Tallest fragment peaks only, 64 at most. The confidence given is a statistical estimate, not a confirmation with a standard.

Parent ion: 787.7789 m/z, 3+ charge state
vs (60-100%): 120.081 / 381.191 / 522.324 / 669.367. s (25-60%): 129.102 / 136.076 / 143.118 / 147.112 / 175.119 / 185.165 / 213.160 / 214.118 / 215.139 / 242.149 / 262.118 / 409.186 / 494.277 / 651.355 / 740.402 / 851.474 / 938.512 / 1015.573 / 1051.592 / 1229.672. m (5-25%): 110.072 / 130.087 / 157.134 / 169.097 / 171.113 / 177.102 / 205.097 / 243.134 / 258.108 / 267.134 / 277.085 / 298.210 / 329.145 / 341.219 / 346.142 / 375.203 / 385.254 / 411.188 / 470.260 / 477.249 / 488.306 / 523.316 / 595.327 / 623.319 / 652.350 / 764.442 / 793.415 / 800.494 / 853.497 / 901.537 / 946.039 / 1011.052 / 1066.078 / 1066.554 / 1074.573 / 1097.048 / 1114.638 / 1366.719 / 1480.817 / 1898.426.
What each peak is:
  110.072 imm(H)
  175.119 y1
  185.165 a2
  213.160 b2
  341.219 b3
  470.260 b4
  477.249 EPLH internal
  522.324 y4
  651.355 y5
  740.402 y13 2+
  764.442 y6
  851.474 y7
  938.512 y8
  946.039 y17 2+
  1051.592 y9
  1066.078 y19-NH3 2+
  1074.573 y19 2+
  1366.719 y12
Putative IDs: {"VLQEGLLQLDSILSSLEPLHR with an M+1 precursor": "90%"}
Elemental formula: C105H178N28O33
Matched intensity: 31%
Cleavages seen: 12 of 20
Protein's organism: Homo sapiens

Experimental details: The biological material was derived from Homo sapiens. Protein digestion was performed with trypsin. For these spectra the fragmentation method was HCD.